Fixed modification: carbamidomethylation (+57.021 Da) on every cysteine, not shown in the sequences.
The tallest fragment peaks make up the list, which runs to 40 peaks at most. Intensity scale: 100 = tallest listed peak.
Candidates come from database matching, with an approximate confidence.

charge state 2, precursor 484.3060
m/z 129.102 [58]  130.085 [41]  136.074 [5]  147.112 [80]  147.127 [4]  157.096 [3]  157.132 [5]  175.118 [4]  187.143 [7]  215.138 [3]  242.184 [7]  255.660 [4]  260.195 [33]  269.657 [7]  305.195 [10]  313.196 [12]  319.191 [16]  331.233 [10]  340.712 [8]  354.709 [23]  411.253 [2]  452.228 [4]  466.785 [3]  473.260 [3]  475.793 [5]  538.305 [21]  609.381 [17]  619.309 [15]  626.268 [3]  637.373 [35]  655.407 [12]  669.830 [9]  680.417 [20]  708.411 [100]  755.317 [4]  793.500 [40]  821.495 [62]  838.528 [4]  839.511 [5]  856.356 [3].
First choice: GVRPQVALK (confident)
PTMs: none; Elemental formula: C43H78N14O11; Theoretical neutral mass: 966.5974 Da; Share of listed intensity explained: 86%; Backbone bonds with an ion: 6 of 8; Protein match: Selenoprotein F (CELE_Y76B12C.3, Q9N4C6); Residues: 115-123; Protein's organism: Caenorhabditis elegans; Measured neutral mass: 966.597 Da
Peak assignments:
129.102 a2
130.085 y1-NH3
147.112 y1
157.096 b2
242.184 y2-H2O
260.195 y2
269.657 b5^2
313.196 b3
319.191 b6^2
331.233 y3
354.709 b7^2
411.253 b8^2
475.793 precursor-NH3^2
538.305 b5
609.381 a6
637.373 b6
655.407 y6
680.417 a7
708.411 b7
793.500 a8
821.495 b8

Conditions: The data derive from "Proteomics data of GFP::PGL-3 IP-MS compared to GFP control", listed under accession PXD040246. The biological source of the sample is Caenorhabditis elegans. Recorded for this sample: material: embryos; treatment: heat stress (26 °C); extract: GFP-Trap immunoprecipitation. Protease used: trypsin. The measurements used Orbitrap Exploris 480 as the mass spectrometer and HCD for fragmentation.